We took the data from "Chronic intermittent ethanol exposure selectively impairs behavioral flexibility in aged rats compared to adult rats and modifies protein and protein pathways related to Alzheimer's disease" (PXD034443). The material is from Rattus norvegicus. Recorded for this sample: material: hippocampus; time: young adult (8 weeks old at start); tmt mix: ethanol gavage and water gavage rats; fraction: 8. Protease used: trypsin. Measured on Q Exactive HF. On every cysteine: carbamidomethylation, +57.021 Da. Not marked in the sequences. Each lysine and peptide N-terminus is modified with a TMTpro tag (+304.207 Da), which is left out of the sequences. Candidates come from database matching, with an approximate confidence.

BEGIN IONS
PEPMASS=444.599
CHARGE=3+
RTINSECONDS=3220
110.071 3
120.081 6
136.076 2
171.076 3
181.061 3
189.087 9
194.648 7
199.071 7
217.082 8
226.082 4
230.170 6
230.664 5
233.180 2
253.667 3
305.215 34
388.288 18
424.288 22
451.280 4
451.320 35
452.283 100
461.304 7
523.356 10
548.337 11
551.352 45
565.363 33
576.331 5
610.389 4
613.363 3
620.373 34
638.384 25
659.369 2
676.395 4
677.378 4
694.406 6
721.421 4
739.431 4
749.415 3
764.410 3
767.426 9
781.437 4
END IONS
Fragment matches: {"F immonium": 120.081, "cleaved tag": 305.215, "a1": 424.288, "y1": 451.320, "b1": 452.283, "a3": 610.389, "b3-H2O": 620.373, "b3": 638.384, "y4-H2O": 676.395, "y4-NH3": 677.378, "y4": 694.406}
Best candidate: FSVGDAK
Reliability: 50%
Alternatives: FVSGDAK [25%]
The peaks leave doubt about the order of one residue pair.
Observed mass: 1330.775 Da